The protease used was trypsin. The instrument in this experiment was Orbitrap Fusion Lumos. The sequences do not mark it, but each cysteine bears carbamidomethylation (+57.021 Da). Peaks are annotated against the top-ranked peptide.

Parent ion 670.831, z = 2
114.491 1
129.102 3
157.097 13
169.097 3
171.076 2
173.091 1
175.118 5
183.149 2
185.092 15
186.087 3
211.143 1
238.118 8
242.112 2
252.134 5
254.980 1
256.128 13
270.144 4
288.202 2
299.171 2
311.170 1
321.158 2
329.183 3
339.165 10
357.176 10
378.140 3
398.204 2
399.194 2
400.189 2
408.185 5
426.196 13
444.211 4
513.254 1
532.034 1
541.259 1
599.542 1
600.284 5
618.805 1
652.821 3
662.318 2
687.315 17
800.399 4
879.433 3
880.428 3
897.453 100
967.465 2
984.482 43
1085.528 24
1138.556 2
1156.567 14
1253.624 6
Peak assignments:
| m/z | ion |
|---|---|
| 175.118 | y1 +R |
| 513.254 | y4 +NSH |
| 600.284 | y5 +S |
| 687.315 | y6 +S |
| 800.399 | y7 +I |
| 897.453 | y8 +P |
| 984.482 | y9 +S |
| 1085.528 | y10 +T |
| 1156.567 | y11 +A |
| 1253.624 | y12 +P |
| 185.092 | b2 +SP |
| 256.128 | b3 +A |
| 357.176 | b4 +T |
| 444.211 | b5 +S |
| 541.259 | b6 +P |
| 879.433 | y8-H2O |
| 880.428 | y8-NH3 |
| 967.465 | y9-NH3 |
| 1138.556 | y11-H2O |
| 618.805 | y12-NH3++ |
| 238.118 | b3-H2O |
| 339.165 | b4-H2O |
| 426.196 | b5-H2O |
| 157.097 | a2 |
| 329.183 | a4 |
| 662.318 | precursor-NH3++ |
| 169.097 | internal PA |
| 173.091 | internal AT |
| 183.149 | internal PI-CO |
| 211.143 | internal PI |
| 252.134 | internal PAT-H2O |
| 270.144 | internal PAT |
Suggested sequence: SPATSPISSNSHR
Confidence in the match: high, 99%
Not ruled out: -
Modifications: none | Chemical formula: C54H89N19O21 | Theoretical neutral mass: 1339.6480 Da | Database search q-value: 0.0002 | Order not shown by the fragments: N10-H12